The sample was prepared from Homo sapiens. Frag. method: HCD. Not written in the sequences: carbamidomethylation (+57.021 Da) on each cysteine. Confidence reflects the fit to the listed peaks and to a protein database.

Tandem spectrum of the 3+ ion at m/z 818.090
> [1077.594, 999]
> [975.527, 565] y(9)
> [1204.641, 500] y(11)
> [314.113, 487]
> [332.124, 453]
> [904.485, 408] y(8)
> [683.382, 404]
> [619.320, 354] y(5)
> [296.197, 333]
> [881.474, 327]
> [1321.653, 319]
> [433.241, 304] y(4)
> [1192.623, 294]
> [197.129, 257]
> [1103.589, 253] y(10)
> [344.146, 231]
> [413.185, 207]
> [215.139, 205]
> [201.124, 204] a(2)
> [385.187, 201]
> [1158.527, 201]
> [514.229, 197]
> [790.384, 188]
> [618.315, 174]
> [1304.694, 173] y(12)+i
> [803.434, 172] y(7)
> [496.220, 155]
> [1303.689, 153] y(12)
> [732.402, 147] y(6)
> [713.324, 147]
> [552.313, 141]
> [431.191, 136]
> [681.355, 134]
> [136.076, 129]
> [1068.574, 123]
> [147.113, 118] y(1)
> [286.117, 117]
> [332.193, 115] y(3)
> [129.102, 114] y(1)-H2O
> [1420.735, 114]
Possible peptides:
1) LDAGIHAREWVTQATALWTANK: 0.90
PTMs: none | Formula: C110H170N32O32 | Calculated monoisotopic mass: 2451.2659 Da | Intensity explained: 35% | Bond coverage: 11 of 21 | Protein: Carboxypeptidase A2 (CPA2, P48052) | Species: Homo sapiens | Precursor neutral mass: 2451.248 Da | Order taken from the database: L1-W10, A20-N21